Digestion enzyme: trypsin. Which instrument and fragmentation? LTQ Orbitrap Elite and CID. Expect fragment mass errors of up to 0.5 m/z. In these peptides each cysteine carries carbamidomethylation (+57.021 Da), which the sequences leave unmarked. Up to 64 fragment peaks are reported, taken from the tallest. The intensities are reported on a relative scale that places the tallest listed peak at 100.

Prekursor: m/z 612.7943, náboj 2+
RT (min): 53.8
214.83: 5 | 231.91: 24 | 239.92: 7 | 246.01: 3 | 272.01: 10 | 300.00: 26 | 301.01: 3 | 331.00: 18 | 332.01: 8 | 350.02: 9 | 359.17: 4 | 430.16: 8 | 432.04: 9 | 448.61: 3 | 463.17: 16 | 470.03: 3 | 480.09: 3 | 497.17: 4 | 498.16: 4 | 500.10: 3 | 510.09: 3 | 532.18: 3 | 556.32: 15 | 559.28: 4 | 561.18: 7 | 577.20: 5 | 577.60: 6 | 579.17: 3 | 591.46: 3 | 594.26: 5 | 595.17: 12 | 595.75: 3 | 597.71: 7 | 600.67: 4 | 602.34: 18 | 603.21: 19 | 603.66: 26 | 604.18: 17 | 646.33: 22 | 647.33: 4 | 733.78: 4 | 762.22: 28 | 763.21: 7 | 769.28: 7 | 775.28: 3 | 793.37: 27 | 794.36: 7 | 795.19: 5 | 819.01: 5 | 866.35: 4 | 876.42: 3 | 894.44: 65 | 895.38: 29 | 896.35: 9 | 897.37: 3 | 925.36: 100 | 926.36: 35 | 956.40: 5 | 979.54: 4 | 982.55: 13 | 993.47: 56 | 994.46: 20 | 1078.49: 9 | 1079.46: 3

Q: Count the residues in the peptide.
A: The peptide is 10 residues long.

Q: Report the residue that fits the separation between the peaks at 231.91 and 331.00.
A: The step is 99.09; valine (V) has residue mass 99.07 and matches it.

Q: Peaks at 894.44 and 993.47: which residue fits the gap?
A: Peak-to-peak difference 99.03; matches valine (V), residue mass 99.07.

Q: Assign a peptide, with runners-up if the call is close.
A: {"IWYCGDVVGR": "firm, 99%"}

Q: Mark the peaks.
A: 231.91 is y(2), 272.01 is a(2), 300.00 is b(2), 331.00 is y(3), 430.16 is y(4), 463.17 is b(3), 556.32 is y(9) 2+, 595.17 is a(4), 602.34 is y(6), 603.66 is precursor-H2O 2+, 762.22 is y(7), 763.21 is y(7) isotope, 866.35 is a(7), 876.42 is b(7)-H2O, 894.44 is b(7), 895.38 is b(7) isotope, 925.36 is y(8), 926.36 is y(8) isotope, 993.47 is b(8), 994.46 is b(8) isotope

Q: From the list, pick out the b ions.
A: b2, b3, b7 and b8.

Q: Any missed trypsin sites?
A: No site was missed.

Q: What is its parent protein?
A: NAD(P)-binding protein (EHI47_31770, A0A444HM31, Rhizobium leguminosarum), residues 410 to 419; it is shared, with other genes numbering 2.

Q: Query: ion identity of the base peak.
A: The peak at m/z 925.36 is y(8): the last 8 residues (YCGDVVGR), charge 1+.